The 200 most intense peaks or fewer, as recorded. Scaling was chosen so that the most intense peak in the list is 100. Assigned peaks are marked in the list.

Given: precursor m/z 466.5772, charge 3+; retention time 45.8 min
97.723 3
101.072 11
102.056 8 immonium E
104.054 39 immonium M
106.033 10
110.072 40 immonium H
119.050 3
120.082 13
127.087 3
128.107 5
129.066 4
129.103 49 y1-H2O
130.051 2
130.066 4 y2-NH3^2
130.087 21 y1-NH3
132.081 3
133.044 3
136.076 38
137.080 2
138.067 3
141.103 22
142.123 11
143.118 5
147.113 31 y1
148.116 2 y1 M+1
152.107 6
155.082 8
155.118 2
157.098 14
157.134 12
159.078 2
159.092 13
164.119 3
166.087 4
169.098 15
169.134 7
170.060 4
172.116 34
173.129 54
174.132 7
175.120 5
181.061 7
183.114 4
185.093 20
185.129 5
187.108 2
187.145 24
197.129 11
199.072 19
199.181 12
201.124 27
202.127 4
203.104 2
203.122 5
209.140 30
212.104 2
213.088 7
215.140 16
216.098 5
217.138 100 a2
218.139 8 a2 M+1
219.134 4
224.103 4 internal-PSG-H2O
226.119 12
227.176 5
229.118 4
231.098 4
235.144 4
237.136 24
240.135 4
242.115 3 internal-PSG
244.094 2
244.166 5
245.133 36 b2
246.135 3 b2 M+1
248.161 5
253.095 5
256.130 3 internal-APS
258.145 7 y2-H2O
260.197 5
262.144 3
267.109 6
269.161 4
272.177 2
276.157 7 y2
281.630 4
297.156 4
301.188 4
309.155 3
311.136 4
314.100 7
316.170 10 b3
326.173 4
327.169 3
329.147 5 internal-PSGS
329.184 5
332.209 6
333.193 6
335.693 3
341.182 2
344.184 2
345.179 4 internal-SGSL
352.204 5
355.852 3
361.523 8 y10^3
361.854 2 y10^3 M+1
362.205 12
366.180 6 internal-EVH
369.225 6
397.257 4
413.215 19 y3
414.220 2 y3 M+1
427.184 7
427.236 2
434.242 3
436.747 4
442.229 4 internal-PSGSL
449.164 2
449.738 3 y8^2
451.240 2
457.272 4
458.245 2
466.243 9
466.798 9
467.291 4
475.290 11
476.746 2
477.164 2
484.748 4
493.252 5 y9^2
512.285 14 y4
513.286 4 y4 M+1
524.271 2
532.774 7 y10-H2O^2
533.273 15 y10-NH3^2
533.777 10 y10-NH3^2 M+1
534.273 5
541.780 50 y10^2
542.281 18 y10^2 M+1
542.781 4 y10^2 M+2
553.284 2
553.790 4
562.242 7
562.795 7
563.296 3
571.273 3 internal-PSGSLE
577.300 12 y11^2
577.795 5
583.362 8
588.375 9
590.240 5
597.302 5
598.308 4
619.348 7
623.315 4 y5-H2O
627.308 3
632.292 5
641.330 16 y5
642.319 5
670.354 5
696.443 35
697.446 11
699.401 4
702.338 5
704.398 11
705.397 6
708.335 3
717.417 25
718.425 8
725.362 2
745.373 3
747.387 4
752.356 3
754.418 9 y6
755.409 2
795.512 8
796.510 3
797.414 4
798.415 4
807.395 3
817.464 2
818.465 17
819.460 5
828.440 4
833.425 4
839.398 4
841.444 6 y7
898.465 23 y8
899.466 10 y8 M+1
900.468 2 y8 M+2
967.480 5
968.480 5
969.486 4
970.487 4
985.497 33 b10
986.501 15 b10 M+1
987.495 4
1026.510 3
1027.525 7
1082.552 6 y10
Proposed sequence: MLAPSGSLEVHEK
Estimated confidence: confident
Molecular formula: C60H100N16O20S; Precursor error: +5.5 ppm; Intensity explained: 39%; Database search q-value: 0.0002; From protein: Phosphatidylinositol transfer protein N-terminal domain-containing protein (NEMVEDRAFT_v1g183595, A7RZ09); Residues: 84-96; Species: Nematostella vectensis; Neutral mass: 1396.710 Da
Probable second peptide in the scan: HVLTIPPR (2+, m/z 466.79): y1 (175.120), b2 (237.136), y3 (369.225), y5 (583.362), y6 (696.443), y7 (795.512)

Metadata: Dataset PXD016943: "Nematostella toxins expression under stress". Material from Nematostella vectensis was analysed. Conditions of this sample: material: whole polyps (3 females pooled); strain: North Carolina population; treatment: control (20 °C, normal conditions). The digestion used trypsin. Which instrument and fragmentation? Q Exactive and HCD.